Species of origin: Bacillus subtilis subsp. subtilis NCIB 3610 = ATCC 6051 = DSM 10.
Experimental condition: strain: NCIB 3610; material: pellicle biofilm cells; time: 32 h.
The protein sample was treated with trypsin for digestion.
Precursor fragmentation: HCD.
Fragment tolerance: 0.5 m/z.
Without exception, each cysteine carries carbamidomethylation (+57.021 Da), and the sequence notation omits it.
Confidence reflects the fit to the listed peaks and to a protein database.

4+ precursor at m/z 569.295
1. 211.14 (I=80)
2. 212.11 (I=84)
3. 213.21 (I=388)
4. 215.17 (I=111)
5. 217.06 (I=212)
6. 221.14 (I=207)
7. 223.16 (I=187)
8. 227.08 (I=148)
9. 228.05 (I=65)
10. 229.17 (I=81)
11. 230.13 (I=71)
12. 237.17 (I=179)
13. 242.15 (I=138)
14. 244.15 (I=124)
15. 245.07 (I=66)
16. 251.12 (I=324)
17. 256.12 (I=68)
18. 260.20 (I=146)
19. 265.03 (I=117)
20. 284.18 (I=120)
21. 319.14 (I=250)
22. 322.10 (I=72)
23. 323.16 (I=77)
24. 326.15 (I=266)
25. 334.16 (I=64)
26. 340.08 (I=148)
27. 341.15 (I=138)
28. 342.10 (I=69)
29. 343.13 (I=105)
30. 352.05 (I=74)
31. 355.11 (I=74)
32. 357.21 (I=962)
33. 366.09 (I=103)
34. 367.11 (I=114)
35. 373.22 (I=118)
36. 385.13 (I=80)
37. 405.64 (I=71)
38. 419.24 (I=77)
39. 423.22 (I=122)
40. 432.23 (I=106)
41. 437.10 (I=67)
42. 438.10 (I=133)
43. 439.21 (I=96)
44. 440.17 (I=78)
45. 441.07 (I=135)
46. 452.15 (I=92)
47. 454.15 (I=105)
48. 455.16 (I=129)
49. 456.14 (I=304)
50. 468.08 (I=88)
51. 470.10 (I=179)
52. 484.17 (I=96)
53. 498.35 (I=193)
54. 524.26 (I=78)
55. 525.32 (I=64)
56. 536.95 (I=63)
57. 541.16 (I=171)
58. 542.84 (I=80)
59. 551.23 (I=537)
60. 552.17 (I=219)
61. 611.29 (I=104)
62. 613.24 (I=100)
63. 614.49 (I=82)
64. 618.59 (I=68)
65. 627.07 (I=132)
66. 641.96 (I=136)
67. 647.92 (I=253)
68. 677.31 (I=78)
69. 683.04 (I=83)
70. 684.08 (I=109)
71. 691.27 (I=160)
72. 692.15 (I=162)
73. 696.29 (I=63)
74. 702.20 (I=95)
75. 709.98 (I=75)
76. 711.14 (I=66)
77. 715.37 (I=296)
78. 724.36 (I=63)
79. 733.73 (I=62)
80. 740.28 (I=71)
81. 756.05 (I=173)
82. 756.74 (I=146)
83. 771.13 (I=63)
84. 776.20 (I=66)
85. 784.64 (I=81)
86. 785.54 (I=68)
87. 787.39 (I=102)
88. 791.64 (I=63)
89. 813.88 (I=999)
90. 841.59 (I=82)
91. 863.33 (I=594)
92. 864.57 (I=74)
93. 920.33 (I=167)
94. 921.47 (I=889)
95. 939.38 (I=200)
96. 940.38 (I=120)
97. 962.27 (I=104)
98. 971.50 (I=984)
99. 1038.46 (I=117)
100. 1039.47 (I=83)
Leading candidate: LGYTDVDEWREWLTHILK
Estimated probability: 0.99
PTMs: none; Monoisotopic mass: 2273.1481 Da; Cleavages seen: 10 of 17; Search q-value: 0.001; Taxon: Bacillus subtilis; Residues the ladder does not order: L1-Y3, T4-D5, E8-R10, T14-H15, L17-K18
Peak labels:
242.15 → y2-H2O
260.20 → y2
334.16 → b3
373.22 → y3
456.14 → y7(2+)
611.29 → y5
618.59 → b10(2+)
724.36 → y6
756.05 → y11(2+)
813.88 → y12(2+)
863.33 → y13(2+)
971.50 → y15(2+)